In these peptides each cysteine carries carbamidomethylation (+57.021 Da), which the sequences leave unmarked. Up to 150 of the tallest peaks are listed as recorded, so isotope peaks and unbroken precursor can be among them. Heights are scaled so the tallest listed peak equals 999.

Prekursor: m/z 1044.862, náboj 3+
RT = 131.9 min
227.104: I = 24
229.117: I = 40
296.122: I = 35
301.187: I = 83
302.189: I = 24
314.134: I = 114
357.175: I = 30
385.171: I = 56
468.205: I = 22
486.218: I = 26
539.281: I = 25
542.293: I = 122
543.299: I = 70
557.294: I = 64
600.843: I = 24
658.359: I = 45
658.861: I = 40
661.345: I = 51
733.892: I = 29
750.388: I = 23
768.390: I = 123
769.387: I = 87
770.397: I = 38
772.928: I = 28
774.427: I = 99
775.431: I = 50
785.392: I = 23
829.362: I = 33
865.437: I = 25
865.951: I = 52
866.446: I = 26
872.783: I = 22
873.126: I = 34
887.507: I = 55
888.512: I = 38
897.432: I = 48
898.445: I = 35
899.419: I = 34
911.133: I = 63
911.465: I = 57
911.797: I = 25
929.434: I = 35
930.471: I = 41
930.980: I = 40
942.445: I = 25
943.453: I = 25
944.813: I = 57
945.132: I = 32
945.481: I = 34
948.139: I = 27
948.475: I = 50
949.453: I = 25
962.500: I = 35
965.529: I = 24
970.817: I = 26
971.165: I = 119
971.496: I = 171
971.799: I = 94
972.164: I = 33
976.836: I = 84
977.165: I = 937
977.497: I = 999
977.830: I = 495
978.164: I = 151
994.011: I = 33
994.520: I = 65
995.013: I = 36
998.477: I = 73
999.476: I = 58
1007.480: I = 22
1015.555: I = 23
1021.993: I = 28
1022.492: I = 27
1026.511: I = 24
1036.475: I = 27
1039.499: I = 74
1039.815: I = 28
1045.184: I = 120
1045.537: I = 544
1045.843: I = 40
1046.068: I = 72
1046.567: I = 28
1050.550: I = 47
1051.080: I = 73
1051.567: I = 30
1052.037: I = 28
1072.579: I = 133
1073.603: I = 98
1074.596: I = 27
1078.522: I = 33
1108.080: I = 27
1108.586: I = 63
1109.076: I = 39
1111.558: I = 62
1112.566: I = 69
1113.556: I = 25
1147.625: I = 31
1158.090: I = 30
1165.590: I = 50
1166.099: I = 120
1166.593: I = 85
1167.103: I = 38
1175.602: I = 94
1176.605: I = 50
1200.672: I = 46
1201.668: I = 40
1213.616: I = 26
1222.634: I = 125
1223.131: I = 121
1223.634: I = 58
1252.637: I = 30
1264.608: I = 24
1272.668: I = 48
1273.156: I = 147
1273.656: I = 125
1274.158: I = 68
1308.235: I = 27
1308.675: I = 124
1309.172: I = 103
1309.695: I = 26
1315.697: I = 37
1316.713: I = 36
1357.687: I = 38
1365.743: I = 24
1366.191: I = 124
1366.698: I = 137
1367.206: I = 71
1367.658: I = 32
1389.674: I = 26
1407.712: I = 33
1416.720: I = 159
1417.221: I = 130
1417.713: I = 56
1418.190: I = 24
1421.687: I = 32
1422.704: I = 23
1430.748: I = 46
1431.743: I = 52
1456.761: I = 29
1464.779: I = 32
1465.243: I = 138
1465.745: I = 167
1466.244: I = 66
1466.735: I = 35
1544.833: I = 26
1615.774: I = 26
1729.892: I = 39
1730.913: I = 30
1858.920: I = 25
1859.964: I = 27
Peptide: GFPTDATLDDIKEWLDDKGQILNIQMR
ID confidence: near certain
Also possible: none close
Elemental formula: C138H218N36O45S
Monoisotopic mass: 3131.5598 Da
Backbone bonds with an ion: 15 of 26
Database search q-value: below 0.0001
Neutral mass: 3131.564 Da
Stretches of unproven order: G1-A6, T7-L8, W14-L15, N23-R27
Peak identities: y5 (661.35) | y6 (774.43) | y7 (887.51) | y8 (1015.56) | y9 (1072.58) | y10 (1200.67) | y10++ (600.84) | y11 (1315.70) | y11++ (658.36) | y12 (1430.75) | y14 (1729.89) | y14++ (865.44) | y15 (1858.92) | y16++ (994.01) | y17++ (1050.55) | y18++ (1108.08) | y19++ (1165.59) | y21++ (1272.67) | y20-NH3++ (1213.62) | y24-NH3++ (1407.71) | b8-H2O (785.39) | b18-H2O++ (1021.99) | y11++ isotope (658.86) | y6 isotope (775.43) | y7 isotope (888.51) | y16++ isotope (994.52) | y16++ 2nd isotope (995.01) | b18-H2O++ isotope (1022.49) | y18++ isotope (1108.59) | y19++ isotope (1166.10) | y19++ 2nd isotope (1166.59) | y19++ 3rd isotope (1167.10) | y10 isotope (1201.67) | y12 isotope (1431.74)

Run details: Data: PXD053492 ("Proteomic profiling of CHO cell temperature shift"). Sample: Cricetulus griseus. Sample conditions: strain: CHO-K1 (monoclonal antibody producing); material: cells; medium: SFM-II; treatment: temperature shift to 31 °C. Digestion enzyme: trypsin. For these measurements the instrument was Orbitrap Eclipse and fragmentation was done by HCD.